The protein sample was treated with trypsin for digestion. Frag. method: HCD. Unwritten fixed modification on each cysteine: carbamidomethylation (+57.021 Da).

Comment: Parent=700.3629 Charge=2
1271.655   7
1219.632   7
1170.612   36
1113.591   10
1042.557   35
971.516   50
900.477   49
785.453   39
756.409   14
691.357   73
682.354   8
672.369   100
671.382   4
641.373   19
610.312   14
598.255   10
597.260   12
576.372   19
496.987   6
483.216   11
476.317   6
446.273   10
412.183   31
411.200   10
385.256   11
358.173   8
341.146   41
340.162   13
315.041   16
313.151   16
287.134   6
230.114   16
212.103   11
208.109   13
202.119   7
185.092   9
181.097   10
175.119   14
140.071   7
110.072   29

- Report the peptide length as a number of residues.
  14 residues in total.

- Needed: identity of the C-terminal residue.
  R, that is, arginine.

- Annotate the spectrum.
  {"672.369": "y6", "691.357": "precursor-H2O++", "971.516": "y9", "900.477": "y8", "341.146": "b4-NH3", "785.453": "y7", "1170.612": "y12", "1042.557": "y10", "412.183": "b5-NH3", "230.114": "b2", "175.119": "y1", "340.162": "b4-H2O", "597.260": "b7-H2O", "212.103": "b2-H2O", "483.216": "b6-NH3", "411.200": "b5-H2O", "446.273": "y4", "1113.591": "y11", "358.173": "b4", "202.119": "a2", "1271.655": "y13", "287.134": "b3"}

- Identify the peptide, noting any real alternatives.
  QTGAAADIPQ[Deamidated]TAVR, almost certain, 99%

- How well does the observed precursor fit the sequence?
  Theoretical m/z = 700.3624, thus error = +0.7 ppm.

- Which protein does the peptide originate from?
  Protein FAM90A1 (FAM90A1, Q86YD7), residues 203 to 216.

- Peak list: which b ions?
  b2, b3 and b4.

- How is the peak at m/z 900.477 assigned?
  The m/z 900.477 peak is y8, meaning the last 8 residues (DIPQTAVR), charge 1+.